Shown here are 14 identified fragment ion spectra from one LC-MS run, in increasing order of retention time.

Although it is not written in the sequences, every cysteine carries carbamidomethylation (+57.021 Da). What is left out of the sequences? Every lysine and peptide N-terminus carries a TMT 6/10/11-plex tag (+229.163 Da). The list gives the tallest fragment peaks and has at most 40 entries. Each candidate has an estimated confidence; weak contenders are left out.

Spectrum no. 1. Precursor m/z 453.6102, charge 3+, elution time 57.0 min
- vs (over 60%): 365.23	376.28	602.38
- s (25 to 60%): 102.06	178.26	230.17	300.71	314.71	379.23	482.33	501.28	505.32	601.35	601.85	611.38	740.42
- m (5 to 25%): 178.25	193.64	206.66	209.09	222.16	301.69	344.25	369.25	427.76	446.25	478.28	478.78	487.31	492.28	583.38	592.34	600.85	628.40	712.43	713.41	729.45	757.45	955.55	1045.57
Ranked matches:
- RIEEPEK [almost certain]
Elemental formula: C54[13C]8H105N13[15N]2O18
Monoisotopic mass: 1357.7971 Da
Backbone bonds with an ion: 5 of 6
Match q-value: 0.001
Organism: Desulfitobacterium hafniense
Peak identities:
m/z 102.06: Imm-E
m/z 193.64: b1++
m/z 230.17: intact tag
m/z 301.69: y3++
m/z 314.71: b3++
m/z 376.28: y1
m/z 379.23: b4++
m/z 427.76: b5++
m/z 482.33: b2-NH3
m/z 487.31: y2-H2O
m/z 492.28: b6++
m/z 505.32: y2
m/z 602.38: y3
m/z 611.38: b3-NH3
m/z 628.40: b3
m/z 713.41: y4-H2O
m/z 729.45: a4
m/z 740.42: b4-NH3
m/z 757.45: b4
m/z 955.55: y6-H2O

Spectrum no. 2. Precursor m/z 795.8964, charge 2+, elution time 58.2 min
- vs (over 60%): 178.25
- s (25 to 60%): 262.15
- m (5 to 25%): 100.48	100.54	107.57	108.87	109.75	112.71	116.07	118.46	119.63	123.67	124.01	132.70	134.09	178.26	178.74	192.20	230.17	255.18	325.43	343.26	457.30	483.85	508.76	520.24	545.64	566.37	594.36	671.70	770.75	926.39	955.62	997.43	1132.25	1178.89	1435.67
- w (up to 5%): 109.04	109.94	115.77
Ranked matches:
- LNHAGFSDEESR [almost certain]
Elemental formula: C64[13C]4H104N19[15N]O24
Monoisotopic mass: 1589.7637 Da
Backbone bonds with an ion: 6 of 11
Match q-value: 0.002
Organism: Desulfitobacterium hafniense
Peak identities:
m/z 230.17: intact tag
m/z 262.15: y2
m/z 343.26: b1
m/z 457.30: b2
m/z 520.24: y4
m/z 566.37: a3
m/z 594.36: b3
m/z 926.39: y8
m/z 997.43: y9

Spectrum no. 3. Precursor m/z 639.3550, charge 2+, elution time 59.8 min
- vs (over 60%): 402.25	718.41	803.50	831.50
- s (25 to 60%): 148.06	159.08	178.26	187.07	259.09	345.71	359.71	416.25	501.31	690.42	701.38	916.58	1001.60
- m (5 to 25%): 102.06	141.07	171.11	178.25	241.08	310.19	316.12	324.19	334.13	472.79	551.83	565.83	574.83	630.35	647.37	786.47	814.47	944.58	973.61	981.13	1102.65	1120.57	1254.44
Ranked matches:
- RSSSAIIGEE [almost certain]
Elemental formula: C50[13C]4H93N14[15N]O20
Monoisotopic mass: 1276.6826 Da
Backbone bonds with an ion: 6 of 9
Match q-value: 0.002
Organism: Desulfitobacterium hafniense
Peak identities:
m/z 102.06: Imm-E
m/z 141.07: internal-SA-H2O
m/z 148.06: y1
m/z 159.08: internal-SA
m/z 171.11: internal-IG
m/z 187.07: internal-GE
m/z 259.09: y2-H2O
m/z 316.12: y3-H2O
m/z 334.13: y3
m/z 359.71: b5++
m/z 416.25: b6++
m/z 472.79: b7++
m/z 501.31: b8++
m/z 565.83: b9++
m/z 630.35: p-H2O++
m/z 647.37: b4
m/z 690.42: a5
m/z 701.38: b5-NH3
m/z 718.41: b5
m/z 803.50: a6
m/z 814.47: b6-NH3
m/z 831.50: b6
m/z 916.58: a7
m/z 944.58: b7
m/z 973.61: a8
m/z 1001.60: b8

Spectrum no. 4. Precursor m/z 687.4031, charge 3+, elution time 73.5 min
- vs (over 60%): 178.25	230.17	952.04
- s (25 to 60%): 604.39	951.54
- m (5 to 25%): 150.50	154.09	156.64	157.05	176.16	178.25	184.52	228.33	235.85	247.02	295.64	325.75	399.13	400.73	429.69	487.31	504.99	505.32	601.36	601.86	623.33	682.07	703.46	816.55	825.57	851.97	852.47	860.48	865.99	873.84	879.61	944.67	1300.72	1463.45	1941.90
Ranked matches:
- TGVGSVENRDIVVEK [highly likely]
Elemental formula: C83[13C]8H156N22[15N]2O29
Monoisotopic mass: 2059.1679 Da
Backbone bonds with an ion: 6 of 14
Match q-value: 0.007
Organism: Desulfitobacterium hafniense
Peak identities:
m/z 230.17: intact tag
m/z 487.31: b3
m/z 505.32: y2
m/z 601.36: y8++
m/z 604.39: y3
m/z 703.46: y4
m/z 816.55: y5

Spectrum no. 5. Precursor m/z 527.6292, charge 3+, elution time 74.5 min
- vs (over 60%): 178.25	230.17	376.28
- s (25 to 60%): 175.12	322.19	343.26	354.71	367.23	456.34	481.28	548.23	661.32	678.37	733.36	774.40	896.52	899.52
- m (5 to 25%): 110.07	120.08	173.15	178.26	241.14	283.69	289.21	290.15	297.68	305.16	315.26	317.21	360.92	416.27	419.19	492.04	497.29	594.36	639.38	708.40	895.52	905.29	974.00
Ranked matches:
- HNLNVILEEDR [almost certain]
Elemental formula: C65[13C]4H114N19[15N]O22
Monoisotopic mass: 1579.8521 Da
Backbone bonds with an ion: 10 of 10
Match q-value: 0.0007
Organism: Desulfitobacterium hafniense
Peak identities:
m/z 110.07: Imm-H
m/z 175.12: y1
m/z 230.17: intact tag
m/z 241.14: b2++
m/z 290.15: y2
m/z 297.68: b3++
m/z 354.71: b4++
m/z 367.23: b1
m/z 419.19: y3
m/z 481.28: b2
m/z 548.23: y4
m/z 594.36: b3
m/z 661.32: y5
m/z 708.40: b4
m/z 774.40: y6

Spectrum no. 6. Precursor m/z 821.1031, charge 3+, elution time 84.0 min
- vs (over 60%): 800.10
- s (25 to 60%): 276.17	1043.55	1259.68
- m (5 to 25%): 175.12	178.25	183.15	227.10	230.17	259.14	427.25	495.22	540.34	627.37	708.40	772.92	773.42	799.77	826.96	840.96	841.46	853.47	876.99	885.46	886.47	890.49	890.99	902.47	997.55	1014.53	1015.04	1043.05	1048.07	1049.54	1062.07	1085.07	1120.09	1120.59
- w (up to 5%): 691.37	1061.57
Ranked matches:
- M(ox)GGLSPEERPIFGQVVNETR [almost certain]
Elemental formula: C103[13C]4H174N29[15N]O34S
Monoisotopic mass: 2460.2634 Da
Backbone bonds with an ion: 10 of 19
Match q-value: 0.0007
Organism: Desulfitobacterium hafniense
Peak identities:
m/z 175.12: y1
m/z 230.17: intact tag
m/z 259.14: y2-NH3
m/z 276.17: y2
m/z 427.25: b3-CH4SO
m/z 540.34: b4-CH4SO
m/z 627.37: b5-CH4SO
m/z 691.37: b5
m/z 708.40: y12++
m/z 772.92: y13++
m/z 773.42: y13++ isotope
m/z 799.77: p-CH4SO+++
m/z 853.47: b7-CH4SO
m/z 902.47: y8
m/z 1014.53: y18++
m/z 1015.04: y18++ isotope
m/z 1043.05: y19++
m/z 1043.55: y19++ isotope
m/z 1049.54: y9
m/z 1259.68: y11

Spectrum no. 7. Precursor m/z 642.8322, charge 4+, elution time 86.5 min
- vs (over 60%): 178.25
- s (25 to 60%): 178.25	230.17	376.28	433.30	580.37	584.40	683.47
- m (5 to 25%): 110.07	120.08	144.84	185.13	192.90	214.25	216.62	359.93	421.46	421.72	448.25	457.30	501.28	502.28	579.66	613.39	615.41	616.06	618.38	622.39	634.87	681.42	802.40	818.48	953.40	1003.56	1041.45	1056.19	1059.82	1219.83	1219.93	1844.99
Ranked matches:
- M(ox)AM(ox)NDEETVALVAGGHTFGK [highly likely]
Elemental formula: C104[13C]8H180N26[15N]2O36S2
Monoisotopic mass: 2567.2766 Da
Backbone bonds with an ion: 8 of 19
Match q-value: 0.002
Organism: Desulfitobacterium hafniense
Peak identities:
m/z 110.07: Imm-H
m/z 120.08: Imm-F
m/z 230.17: intact tag
m/z 376.28: y1
m/z 433.30: y2
m/z 448.25: b2
m/z 502.28: y8++
m/z 580.37: y3
m/z 634.87: y11-H2O++
m/z 681.42: y4
m/z 818.48: y5
m/z 953.40: b6
m/z 1003.56: y8

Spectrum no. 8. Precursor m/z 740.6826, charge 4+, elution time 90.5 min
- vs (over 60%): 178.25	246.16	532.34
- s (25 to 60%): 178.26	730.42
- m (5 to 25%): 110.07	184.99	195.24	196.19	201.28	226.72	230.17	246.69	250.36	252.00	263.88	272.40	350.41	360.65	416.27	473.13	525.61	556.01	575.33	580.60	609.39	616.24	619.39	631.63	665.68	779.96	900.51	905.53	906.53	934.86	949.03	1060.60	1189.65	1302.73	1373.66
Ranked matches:
- LTFKDPQGNVVIEGGDLKDAR [highly likely]
Elemental formula: C123[13C]12H222N31[15N]3O39
Monoisotopic mass: 2958.6747 Da
Backbone bonds with an ion: 9 of 20
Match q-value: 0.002
Organism: Desulfitobacterium hafniense
Peak identities:
m/z 230.17: intact tag
m/z 246.16: y2
m/z 416.27: y5++
m/z 532.34: b5++
m/z 730.42: b9++
m/z 779.96: b10++
m/z 900.51: y15++
m/z 905.53: b19+++
m/z 949.03: y16++
m/z 1060.60: y8
m/z 1189.65: y9
m/z 1302.73: y10

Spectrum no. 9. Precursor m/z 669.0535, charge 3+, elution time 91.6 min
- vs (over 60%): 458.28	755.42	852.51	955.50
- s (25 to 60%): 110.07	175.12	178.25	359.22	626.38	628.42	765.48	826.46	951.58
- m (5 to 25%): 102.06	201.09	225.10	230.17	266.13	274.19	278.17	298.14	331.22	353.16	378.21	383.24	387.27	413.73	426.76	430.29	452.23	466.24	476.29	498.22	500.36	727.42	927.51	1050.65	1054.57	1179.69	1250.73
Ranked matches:
- EVPAEAEVVSHQLLVR [almost certain]
Elemental formula: C86[13C]4H150N23[15N]O27
Monoisotopic mass: 2004.1207 Da
Backbone bonds with an ion: 14 of 15
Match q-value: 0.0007
Organism: Desulfitobacterium hafniense
Peak identities:
m/z 102.06: Imm-E
m/z 110.07: Imm-H
m/z 175.12: y1
m/z 201.09: internal-AE
m/z 225.10: internal-SH
m/z 230.17: intact tag
m/z 266.13: internal-HQ
m/z 274.19: y2
m/z 298.14: internal-PAE
m/z 331.22: a1
m/z 353.16: internal-SHQ
m/z 359.22: b1
m/z 383.24: y6++
m/z 387.27: y3
m/z 426.76: y7++
m/z 430.29: a2
m/z 452.23: internal-VSHQ
m/z 458.28: b2
m/z 466.24: internal-SHQL
m/z 476.29: y8++
m/z 498.22: internal-PAEAE
m/z 500.36: y4
m/z 626.38: b4
m/z 628.42: y5
m/z 727.42: a5
m/z 755.42: b5
m/z 765.48: y6
m/z 826.46: b6
m/z 852.51: y7
m/z 927.51: a7
m/z 951.58: y8
m/z 955.50: b7
m/z 1050.65: y9
m/z 1054.57: b8
m/z 1179.69: y10
m/z 1250.73: y11

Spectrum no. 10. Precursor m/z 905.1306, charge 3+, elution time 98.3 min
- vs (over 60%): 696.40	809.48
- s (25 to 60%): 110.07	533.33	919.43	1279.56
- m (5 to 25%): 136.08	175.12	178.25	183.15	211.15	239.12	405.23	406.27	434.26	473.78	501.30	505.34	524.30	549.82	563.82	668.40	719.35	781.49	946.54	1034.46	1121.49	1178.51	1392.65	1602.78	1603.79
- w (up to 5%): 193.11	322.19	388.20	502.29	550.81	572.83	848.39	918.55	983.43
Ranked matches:
- GFVYIHTPIITGSDAEGAGEM(ox)FR [highly likely]
Elemental formula: C119[13C]4H186N29[15N]O37S
Monoisotopic mass: 2712.3420 Da
Backbone bonds with an ion: 10 of 22
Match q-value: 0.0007
Organism: Desulfitobacterium hafniense
Peak identities:
m/z 110.07: Imm-H
m/z 136.08: Imm-Y
m/z 175.12: y1
m/z 183.15: internal-PI-CO
m/z 211.15: internal-PI
m/z 239.12: internal-HT
m/z 322.19: y2
m/z 405.23: y3-CH4SO
m/z 406.27: a2
m/z 434.26: b2
m/z 473.78: b6++
m/z 505.34: a3
m/z 524.30: b7++
m/z 533.33: b3
m/z 563.82: b8-H2O++
m/z 572.83: b8++
m/z 668.40: a4
m/z 696.40: b4
m/z 719.35: y7-CH4SO
m/z 781.49: a5
m/z 809.48: b5
m/z 848.39: y8-CH4SO
m/z 918.55: a6
m/z 919.43: y9-CH4SO
m/z 946.54: b6
m/z 983.43: y9
m/z 1034.46: y10-CH4SO
m/z 1121.49: y11-CH4SO
m/z 1178.51: y12-CH4SO
m/z 1279.56: y13-CH4SO
m/z 1392.65: y14-CH4SO
m/z 1602.78: y16-CH4SO
m/z 1603.79: y16-CH4SO isotope

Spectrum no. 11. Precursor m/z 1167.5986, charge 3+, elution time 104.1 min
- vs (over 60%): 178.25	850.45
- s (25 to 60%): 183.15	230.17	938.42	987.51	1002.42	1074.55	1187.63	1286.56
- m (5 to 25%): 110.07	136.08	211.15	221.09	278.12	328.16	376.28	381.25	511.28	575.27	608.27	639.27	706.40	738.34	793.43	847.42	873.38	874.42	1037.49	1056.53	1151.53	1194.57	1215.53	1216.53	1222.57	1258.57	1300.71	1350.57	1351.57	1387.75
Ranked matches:
- M(ox)M(ox)DYAEYGGAPLLGVNGISIISHGSSNEK [highly likely]
Elemental formula: C146[13C]8H244N36[15N]2O50S2
Monoisotopic mass: 3499.7369 Da
Backbone bonds with an ion: 13 of 28
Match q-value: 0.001
Organism: Desulfitobacterium hafniense
Peak identities:
m/z 110.07: Imm-H
m/z 136.08: Imm-Y
m/z 183.15: internal-PL-CO
m/z 211.15: internal-PL
m/z 221.09: internal-YG
m/z 230.17: intact tag
m/z 278.12: internal-YGG
m/z 328.16: internal-GVNG
m/z 376.28: y1
m/z 381.25: internal-PLLG
m/z 575.27: b3-CH4SO
m/z 639.27: b3
m/z 706.40: y4
m/z 738.34: b4-CH4SO
m/z 793.43: y5
m/z 850.45: y6
m/z 873.38: b5
m/z 938.42: b6-CH4SO
m/z 987.51: y7
m/z 1002.42: b6
m/z 1056.53: y8-H2O
m/z 1074.55: y8
m/z 1187.63: y9
m/z 1215.53: b9-CH4SO
m/z 1216.53: b9-CH4SO isotope
m/z 1286.56: b10-CH4SO
m/z 1300.71: y10
m/z 1350.57: b10
m/z 1351.57: b10 isotope
m/z 1387.75: y11

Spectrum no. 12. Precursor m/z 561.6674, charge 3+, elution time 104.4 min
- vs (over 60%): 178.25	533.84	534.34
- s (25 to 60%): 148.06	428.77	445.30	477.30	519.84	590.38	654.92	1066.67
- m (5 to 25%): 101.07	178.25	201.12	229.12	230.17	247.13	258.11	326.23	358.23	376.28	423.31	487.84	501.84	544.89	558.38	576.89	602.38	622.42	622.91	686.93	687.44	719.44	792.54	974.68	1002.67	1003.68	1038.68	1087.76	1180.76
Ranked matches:
- RPM(ox)ILPIIQEVE [almost certain]
Elemental formula: C73[13C]4H132N17[15N]O21S
Monoisotopic mass: 1681.9640 Da
Backbone bonds with an ion: 6 of 11
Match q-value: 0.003
Organism: Desulfitobacterium hafniense
Peak identities:
m/z 101.07: Imm-Q
m/z 148.06: y1
m/z 229.12: y2-H2O
m/z 230.17: intact tag
m/z 247.13: y2
m/z 428.77: b5++
m/z 477.30: b6++
m/z 533.84: b7++
m/z 534.34: b7++ isotope
m/z 590.38: b8++
m/z 792.54: b5-CH4SO
m/z 1002.67: b7-CH4SO
m/z 1003.68: b7-CH4SO isotope
m/z 1038.68: a7
m/z 1066.67: b7

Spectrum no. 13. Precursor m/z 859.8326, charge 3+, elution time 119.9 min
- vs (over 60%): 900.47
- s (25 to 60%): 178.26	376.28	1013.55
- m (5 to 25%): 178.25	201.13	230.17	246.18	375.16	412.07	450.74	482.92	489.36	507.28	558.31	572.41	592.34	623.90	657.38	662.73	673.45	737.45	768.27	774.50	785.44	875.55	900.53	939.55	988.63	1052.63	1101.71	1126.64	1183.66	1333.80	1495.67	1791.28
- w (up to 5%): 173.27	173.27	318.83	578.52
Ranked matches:
- AQEVGADIIGASALLTTTM(ox)IK [almost certain]
Elemental formula: C107[13C]8H199N25[15N]2O36S
Monoisotopic mass: 2576.4501 Da
Backbone bonds with an ion: 12 of 20
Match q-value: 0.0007
Organism: Desulfitobacterium hafniense
Peak identities:
m/z 230.17: intact tag
m/z 376.28: y1
m/z 489.36: y2
m/z 558.31: b3
m/z 572.41: y3-CH4SO
m/z 657.38: b4
m/z 673.45: y4-CH4SO
m/z 737.45: y4
m/z 774.50: y5-CH4SO
m/z 785.44: b6
m/z 875.55: y6-CH4SO
m/z 900.47: b7
m/z 939.55: y6
m/z 988.63: y7-CH4SO
m/z 1013.55: b8
m/z 1052.63: y7
m/z 1101.71: y8-CH4SO
m/z 1126.64: b9
m/z 1183.66: b10

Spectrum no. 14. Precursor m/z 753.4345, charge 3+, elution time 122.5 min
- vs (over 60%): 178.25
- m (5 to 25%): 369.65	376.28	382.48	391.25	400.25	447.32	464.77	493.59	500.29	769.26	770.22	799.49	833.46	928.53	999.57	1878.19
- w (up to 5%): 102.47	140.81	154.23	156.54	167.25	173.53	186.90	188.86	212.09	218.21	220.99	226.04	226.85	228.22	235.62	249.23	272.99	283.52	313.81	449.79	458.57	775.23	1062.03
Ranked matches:
- VGNVTVEALEAIAEADAK [highly likely]
Elemental formula: C93[13C]8H170N22[15N]2O33
Monoisotopic mass: 2257.2571 Da
Backbone bonds with an ion: 6 of 17
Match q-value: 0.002
Organism: Desulfitobacterium hafniense
Peak identities:
m/z 376.28: y1
m/z 447.32: y2
m/z 464.77: y7-H2O++
m/z 500.29: y8-H2O++
m/z 799.49: b6
m/z 833.46: y6
m/z 928.53: b7
m/z 999.57: b8

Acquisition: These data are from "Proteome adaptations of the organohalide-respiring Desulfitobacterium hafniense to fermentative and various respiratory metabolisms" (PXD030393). In terms of species, the sample is from Desulfitobacterium hafniense DCB-2. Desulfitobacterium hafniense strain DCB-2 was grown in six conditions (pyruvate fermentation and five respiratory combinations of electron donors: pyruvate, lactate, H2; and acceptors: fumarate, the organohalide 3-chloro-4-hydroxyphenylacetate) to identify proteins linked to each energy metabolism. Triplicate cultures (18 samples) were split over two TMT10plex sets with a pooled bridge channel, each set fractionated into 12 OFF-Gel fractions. Experimental condition: strain: DCB-2; material: cells; extract: OFF-Gel peptide fraction; fraction: 03. Enzymatic digestion was performed using trypsin. Data were collected with HCD fragmentation on Orbitrap Fusion Lumos.